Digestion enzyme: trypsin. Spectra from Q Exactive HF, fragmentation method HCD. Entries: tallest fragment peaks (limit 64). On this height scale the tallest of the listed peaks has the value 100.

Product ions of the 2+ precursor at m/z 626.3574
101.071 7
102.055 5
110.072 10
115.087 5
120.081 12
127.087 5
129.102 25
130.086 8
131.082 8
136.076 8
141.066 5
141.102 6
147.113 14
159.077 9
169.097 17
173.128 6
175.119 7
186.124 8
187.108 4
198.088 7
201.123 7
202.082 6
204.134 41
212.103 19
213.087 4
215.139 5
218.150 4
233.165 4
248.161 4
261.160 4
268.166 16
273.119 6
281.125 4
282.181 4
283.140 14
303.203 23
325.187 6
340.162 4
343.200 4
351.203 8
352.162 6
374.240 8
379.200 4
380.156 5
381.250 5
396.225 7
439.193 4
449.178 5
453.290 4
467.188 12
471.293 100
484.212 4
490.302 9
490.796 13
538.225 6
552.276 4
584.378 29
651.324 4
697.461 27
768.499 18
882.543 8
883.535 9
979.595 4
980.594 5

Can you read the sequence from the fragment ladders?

The neutral mass is 1250.700 Da for the 2+ precursor at m/z 626.3574.

We read the y series from the C-terminus, starting from water plus a proton (19.018):
y1 147.113: +128.095 = K
y2 204.134: +57.021 = G
y3 303.203: +99.069 = V
y4 374.240: +71.037 = A
y5 471.293: +97.053 = P
y6 584.378: +113.085 = L/I
y7 697.461: +113.083 = L/I
y8 768.499: +71.038 = A
y9 882.543: +114.044 = N
y10 979.595: +97.052 = P
Mass difference, last y ion to MH+: 272.11 = residues left unassigned

b ions, from the N-terminus, starting at a proton (1.007):
b2 159.077: +158.070 = a gap that could be A + S, or G + T
b 273.119: +114.042 = a mass that would fit N, or G + G
b 484.212: +211.093 = a gap that could be N + P

So far the sequence reads [gap 158.070][gap 114.042]PNALLPAVGK, with masses in place of the unread parts. L = Leu or Ile.

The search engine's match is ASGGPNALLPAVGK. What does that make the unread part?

AS accounts for the 158.070 gap (calc. 158.069).
GG accounts for the 114.042 gap (calc. 114.043).
Total: 1250.698 Da calculated, 1250.700 Da from the precursor.

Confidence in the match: 99%
Interpreted peaks:
  129.102 y1-H2O
  130.086 y1-NH3
  131.082 a2
  141.066 b2-H2O
  141.102 int PA-CO
  147.113 y1
  159.077 b2
  169.097 int PA
  186.124 y2-H2O
  187.108 y2-NH3
  198.088 b3-H2O
  202.082 int SGG
  204.134 y2
  212.103 int PN
  268.166 int PAV
  273.119 b4
  282.181 int LPA
  283.140 int PNA
  303.203 y3
  325.187 int PAVG
  340.162 int GPNA
  352.162 b5-H2O
  374.240 y4
  381.250 int LPAV
  396.225 int PNAL
  467.188 b6-NH3
  471.293 y5
  484.212 b6
  490.302 y10++
  538.225 b7-NH3
  584.378 y6
  697.461 y7
  768.499 y8
  882.543 y9
  979.595 y10
  980.594 y10 M+1